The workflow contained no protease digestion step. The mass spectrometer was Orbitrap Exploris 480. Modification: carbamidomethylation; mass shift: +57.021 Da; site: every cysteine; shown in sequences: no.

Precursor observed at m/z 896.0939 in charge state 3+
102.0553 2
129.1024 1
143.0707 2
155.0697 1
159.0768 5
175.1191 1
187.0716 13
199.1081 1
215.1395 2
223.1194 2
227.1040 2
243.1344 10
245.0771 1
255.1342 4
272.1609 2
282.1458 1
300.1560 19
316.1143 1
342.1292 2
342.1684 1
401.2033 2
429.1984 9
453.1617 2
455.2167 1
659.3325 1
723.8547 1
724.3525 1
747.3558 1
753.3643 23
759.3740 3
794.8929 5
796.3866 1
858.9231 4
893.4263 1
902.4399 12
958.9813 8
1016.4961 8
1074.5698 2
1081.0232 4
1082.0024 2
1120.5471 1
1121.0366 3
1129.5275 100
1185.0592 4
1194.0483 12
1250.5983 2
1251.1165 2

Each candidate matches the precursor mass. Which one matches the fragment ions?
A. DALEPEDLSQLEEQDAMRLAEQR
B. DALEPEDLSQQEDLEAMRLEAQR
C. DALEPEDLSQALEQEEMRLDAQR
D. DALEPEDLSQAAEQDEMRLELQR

Answer: D

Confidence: very high, 99%
Ion assignments: imm(E) at 102.0553, a2 at 159.0768, y1 at 175.1191, b2 at 187.0716, int(EP-CO) at 199.1081, int(LE-CO) at 215.1395, int(EP) at 227.1040, int(LE) at 243.1344, int(ED) at 245.0771, a3 at 272.1609, b3-H2O at 282.1458, b3 at 300.1560, int(PED) at 342.1292, a4 at 401.2033, b4 at 429.1984, int(PEDL) at 455.2167, y10^2 at 659.3325, y11^2 at 723.8547, y11^2 13C at 724.3525, y12^2 at 759.3740, y13^2 at 794.8929, y14^2 at 858.9231, y15-H2O^2 at 893.4263, y15^2 at 902.4399, y16^2 at 958.9813, y17^2 at 1016.4961, y8 at 1074.5698, y18^2 at 1081.0232, y19-H2O^2 at 1120.5471, y19-NH3^2 at 1121.0366, y19^2 at 1129.5275, y20-H2O^2 at 1185.0592, y20^2 at 1194.0483, y21^2 at 1250.5983